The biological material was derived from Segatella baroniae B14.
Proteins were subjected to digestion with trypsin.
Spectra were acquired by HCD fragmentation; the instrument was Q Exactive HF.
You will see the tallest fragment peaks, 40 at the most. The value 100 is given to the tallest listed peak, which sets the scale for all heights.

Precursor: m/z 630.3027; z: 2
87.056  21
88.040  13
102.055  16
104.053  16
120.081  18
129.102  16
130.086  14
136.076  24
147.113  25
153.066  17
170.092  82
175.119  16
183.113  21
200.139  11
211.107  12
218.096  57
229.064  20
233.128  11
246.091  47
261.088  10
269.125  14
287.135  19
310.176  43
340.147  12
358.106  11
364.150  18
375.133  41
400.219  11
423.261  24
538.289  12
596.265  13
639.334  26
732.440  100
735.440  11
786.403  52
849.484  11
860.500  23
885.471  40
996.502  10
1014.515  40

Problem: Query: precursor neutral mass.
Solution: 1258.591 Da, from (m/z − 1.00728) × 2.

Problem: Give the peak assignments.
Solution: a1 at 87.056; imm. D at 88.040; imm. E at 102.055; imm. M at 104.053; imm. F at 120.081; y1-H2O at 129.102; y1-NH3 at 130.086; imm. Y at 136.076; y1 at 147.113; a2 at 218.096; b2-NH3 at 229.064; b2 at 246.091; internal ME at 261.088; y2 at 310.176; b3-NH3 at 358.106; internal FTD at 364.150; b3 at 375.133; y3 at 423.261; y4 at 538.289; y5 at 639.334; y6 at 786.403; y7 at 885.471; y8-H2O at 996.502; y8 at 1014.515

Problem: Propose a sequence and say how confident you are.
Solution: NMEVFTDIYK - 99%

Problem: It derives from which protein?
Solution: Carboxy-processing protease (PBR_0012, D8DXI2), residues 32 to 41.

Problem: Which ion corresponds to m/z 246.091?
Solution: The identity of the m/z 246.091 peak is b2: the first 2 residues (NM), charge 1+.

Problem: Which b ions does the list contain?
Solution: b2 and b3.

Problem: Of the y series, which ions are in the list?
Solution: y1, y2, y3, y4, y5, y6, y7 and y8.